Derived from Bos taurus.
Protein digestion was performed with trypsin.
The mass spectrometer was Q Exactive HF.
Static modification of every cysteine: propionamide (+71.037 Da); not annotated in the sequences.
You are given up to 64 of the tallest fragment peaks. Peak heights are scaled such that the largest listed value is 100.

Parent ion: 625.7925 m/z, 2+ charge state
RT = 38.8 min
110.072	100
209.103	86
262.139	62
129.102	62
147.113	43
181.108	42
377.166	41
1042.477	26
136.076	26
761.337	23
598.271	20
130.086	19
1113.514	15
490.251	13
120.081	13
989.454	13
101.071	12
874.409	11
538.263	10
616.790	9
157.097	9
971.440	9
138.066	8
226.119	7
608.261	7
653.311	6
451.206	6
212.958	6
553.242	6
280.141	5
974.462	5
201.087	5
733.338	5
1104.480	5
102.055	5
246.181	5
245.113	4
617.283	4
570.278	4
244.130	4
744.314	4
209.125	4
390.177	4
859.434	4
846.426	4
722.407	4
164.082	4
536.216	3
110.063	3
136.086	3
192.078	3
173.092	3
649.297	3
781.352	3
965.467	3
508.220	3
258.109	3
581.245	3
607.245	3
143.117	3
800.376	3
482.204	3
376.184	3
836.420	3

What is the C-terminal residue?
K (lysine).

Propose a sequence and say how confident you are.
HAAGNFYIN[+0.9840]DK, secure, 99%

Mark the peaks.
imm(H): 110.07
b2: 209.10
y2: 262.14
y1-H2O: 129.10
y1: 147.11
a2: 181.11
y3: 377.17
y9: 1042.48
imm(Y): 136.08
b7: 761.34
b6: 598.27
y1-NH3: 130.09
y10: 1113.51
y4: 490.25
imm(F): 120.08
b9: 989.45
b8: 874.41
int. NFYI: 538.26
prec-H2O^2+: 616.79
y8: 971.44
y5: 653.31
b5: 451.21
b3: 280.14
a7: 733.34
b10: 1104.48
y2-NH3: 245.11
prec-NH3^2+: 617.28
a6: 570.28
y2-H2O: 244.13
b7-NH3: 744.31
int. AGNF: 390.18
a8: 846.43
b6-NH3: 581.25
y6: 800.38
int. GNFY: 482.20

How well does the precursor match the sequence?
Referenced to the computed m/z of 625.7937, the error is -1.8 ppm.

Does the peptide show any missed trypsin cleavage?
None present.